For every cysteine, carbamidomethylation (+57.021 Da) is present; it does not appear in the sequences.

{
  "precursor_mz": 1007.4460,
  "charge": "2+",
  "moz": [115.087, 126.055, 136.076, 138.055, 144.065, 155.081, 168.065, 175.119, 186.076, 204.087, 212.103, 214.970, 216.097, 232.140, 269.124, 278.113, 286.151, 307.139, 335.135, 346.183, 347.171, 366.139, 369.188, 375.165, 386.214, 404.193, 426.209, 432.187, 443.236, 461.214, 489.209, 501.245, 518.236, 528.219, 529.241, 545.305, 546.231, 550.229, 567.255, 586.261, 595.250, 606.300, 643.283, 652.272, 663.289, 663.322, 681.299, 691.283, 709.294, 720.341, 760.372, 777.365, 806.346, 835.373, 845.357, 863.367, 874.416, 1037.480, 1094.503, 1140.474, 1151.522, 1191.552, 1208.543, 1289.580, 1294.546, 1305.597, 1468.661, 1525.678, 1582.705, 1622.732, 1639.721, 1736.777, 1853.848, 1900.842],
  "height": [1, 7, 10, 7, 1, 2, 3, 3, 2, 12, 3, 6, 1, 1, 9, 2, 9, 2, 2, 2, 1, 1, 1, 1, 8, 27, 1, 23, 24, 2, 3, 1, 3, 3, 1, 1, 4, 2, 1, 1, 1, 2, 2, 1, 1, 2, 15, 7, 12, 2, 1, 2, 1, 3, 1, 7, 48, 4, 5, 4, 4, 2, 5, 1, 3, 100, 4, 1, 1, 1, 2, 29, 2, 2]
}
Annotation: 136.076 immonium Y; 155.081 internal PG; 175.119 y1; 212.103 internal PGG; 232.140 y2; 269.124 internal PGGG; 278.113 b3; 335.135 internal GGGY; 346.183 y4; 347.171 a4; 375.165 b4; 404.193 a5; 426.209 y5-17; 432.187 b5; 443.236 y5; 461.214 a6; 489.209 b6; 518.236 a7; 528.219 b7-18; 529.241 internal PGGGYP; 546.231 b7; 606.300 y6; 663.322 y7; 681.299 a8; 691.283 b8-18; 709.294 b8; 720.341 y8; 777.365 y9; 806.346 b9; 835.373 a10; 845.357 b10-18; 863.367 b10; 874.416 y10; 1037.480 y11; 1094.503 y12; 1140.474 b13; 1151.522 y13; 1208.543 y14; 1294.546 b15; 1305.597 y15; 1468.661 y16; 1525.678 y17; 1582.705 y18; 1639.721 y19; 1736.777 y20
Putative peptide: GGYPGGGYPGGGYPGGGYPGGGR
Estimated confidence: 99%
Precursor error: +0.5 ppm; Matched intensity: 83%; Cleavages seen: 19 of 22; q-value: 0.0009; Source protein: Glycine-rich protein-like (LOC107791294, A0A1S3ZWU9); Neutral mass: 2012.877 Da; Termini: one end was not made by the enzyme

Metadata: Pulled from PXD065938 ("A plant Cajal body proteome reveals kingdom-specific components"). Material from Nicotiana benthamiana was analysed. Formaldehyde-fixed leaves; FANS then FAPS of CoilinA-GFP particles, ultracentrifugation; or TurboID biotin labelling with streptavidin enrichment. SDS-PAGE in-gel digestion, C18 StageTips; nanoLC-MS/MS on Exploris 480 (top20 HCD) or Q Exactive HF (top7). Conditions of this sample: material: leaf; extract: streptavidin-enriched biotinylated proteins; treatment: biotin labelling; method: Q Exactive HF, top7; pooled peak list. The proteins were cleaved with trypsin. These are deconvoluted peaks, so an ion of higher charge, the precursor included, can appear at its 1+ m/z.